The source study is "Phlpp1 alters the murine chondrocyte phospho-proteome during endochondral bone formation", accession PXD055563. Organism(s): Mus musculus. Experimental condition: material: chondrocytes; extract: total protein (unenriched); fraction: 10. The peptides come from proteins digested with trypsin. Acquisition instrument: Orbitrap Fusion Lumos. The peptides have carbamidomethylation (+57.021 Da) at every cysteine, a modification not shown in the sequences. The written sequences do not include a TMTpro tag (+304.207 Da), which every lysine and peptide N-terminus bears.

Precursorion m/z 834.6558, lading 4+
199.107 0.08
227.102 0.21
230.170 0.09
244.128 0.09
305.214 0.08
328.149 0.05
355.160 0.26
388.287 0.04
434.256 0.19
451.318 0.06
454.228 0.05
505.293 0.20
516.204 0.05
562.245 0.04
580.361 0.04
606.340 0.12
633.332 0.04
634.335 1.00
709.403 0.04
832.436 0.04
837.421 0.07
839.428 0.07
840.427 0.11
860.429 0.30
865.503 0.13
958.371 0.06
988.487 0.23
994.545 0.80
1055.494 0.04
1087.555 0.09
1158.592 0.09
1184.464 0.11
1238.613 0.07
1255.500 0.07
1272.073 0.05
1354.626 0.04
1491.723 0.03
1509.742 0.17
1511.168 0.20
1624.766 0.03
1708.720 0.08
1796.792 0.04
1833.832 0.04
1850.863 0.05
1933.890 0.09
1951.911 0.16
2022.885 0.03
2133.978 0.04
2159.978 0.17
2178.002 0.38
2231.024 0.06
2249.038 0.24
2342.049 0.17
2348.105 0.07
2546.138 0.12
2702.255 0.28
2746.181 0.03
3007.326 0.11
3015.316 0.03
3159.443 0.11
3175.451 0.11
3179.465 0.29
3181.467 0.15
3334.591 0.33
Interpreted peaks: 451.318: y1 +K | 580.361: y2 +E | 709.403: y3 +E | 865.503: y4 +R | 994.545: y5 +E | 1238.613: y7 +ED | 1509.742: y9 +RD | 1624.766: y10 +D | 1850.863: y12 +PE | 1951.911: y13 +T | 2178.002: y15 +PE | 2249.038: y16 +A | 2348.105: y17 +V | 2702.255: y20 +PEQ | 434.256: b1 +E | 505.293: b2 +A | 634.335: b3 +E | 860.429: b5 +PE | 988.487: b6 +Q | 1087.555: b7 +V | 1158.592: b8 +A | 2342.049: b18 | 1491.723: y9-H2O | 1833.832: y12-NH3 | 1933.890: y13-H2O | 2159.978: y15-H2O | 2231.024: y16-H2O | 606.340: a3 | 832.436: a5 | 199.107: int(TP) | 227.102: int(EP) | 328.149: int(PET) | 355.160: int(PEQ) | 454.228: int(PEQV) | 516.204: int(EDRD) | 305.214: tag ion
ID: EAEPEQVAPETPEDRDEDEREEK
Chance of being right: 99%
Precursor error: +0.2 ppm | Share of listed intensity explained: 70% | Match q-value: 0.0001 | From protein: DNA (cytosine-5)-methyltransferase 1 (Dnmt1, P13864) | Location: 298-320 | Measured neutral mass: 3334.594 Da | Residues whose order the peaks leave open: P4-E5, P9-E10, P12-E13, R15-D16, E17-D18